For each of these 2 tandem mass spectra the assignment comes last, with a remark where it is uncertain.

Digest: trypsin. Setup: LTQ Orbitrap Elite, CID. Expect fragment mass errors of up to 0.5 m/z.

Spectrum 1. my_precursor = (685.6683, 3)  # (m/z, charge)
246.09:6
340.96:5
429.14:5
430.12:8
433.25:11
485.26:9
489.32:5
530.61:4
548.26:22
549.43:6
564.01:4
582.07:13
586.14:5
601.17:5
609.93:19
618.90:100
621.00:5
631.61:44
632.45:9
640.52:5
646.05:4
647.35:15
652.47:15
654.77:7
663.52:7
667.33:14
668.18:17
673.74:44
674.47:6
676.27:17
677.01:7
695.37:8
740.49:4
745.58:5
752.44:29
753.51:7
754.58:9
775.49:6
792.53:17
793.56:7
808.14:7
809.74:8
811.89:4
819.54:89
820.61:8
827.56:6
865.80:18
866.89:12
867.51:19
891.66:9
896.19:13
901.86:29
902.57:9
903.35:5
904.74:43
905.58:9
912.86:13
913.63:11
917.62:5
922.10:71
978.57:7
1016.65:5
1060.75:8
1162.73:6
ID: VLLDLHGAPGSQN[Deamidated]GFDNSGR, very strong, 98%
Calculated mass: 2053.9817 Da
Labelled peaks: y4 (433.25) | y5 (548.26) | y5 M+1 (549.43) | y12-H2O 2+ (609.93) | y12 2+ (618.90) | b13 2+ (652.47) | y6 (695.37) | y7 (752.44) | y7 M+1 (753.51) | b15 2+ (754.58) | y16 2+ (808.14) | b16 2+ (811.89) | b8 (819.54) | b8 M+1 (820.61) | y17 2+ (865.80) | y8 (867.51) | b18 2+ or y18-H2O 2+ (912.86) | y18 2+ (922.10) | b11 (1060.75)

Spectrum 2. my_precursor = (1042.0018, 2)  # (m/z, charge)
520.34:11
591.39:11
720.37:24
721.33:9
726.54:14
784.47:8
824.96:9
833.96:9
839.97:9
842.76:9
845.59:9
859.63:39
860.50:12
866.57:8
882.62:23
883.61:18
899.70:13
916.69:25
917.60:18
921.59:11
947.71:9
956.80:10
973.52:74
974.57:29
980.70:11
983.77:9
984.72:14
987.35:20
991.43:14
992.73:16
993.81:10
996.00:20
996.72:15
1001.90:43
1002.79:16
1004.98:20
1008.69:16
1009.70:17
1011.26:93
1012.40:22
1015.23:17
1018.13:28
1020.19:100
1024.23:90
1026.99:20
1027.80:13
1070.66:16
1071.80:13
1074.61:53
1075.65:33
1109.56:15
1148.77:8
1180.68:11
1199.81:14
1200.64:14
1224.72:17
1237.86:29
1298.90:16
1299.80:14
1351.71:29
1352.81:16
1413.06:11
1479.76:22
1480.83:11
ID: DTGAYYIVESTGVFTTTEK picked at isotope +1, moderate, 80%
Labelled peaks: y6 (726.54) | b7 (784.47) | b8-NH3 (866.57) | y8 (882.62) | y9 (983.77) | y10 (1070.66) | y10 M+1 (1071.80) | y11 (1199.81) | b11 (1200.64) | y12 (1298.90) | y12 M+1 (1299.80)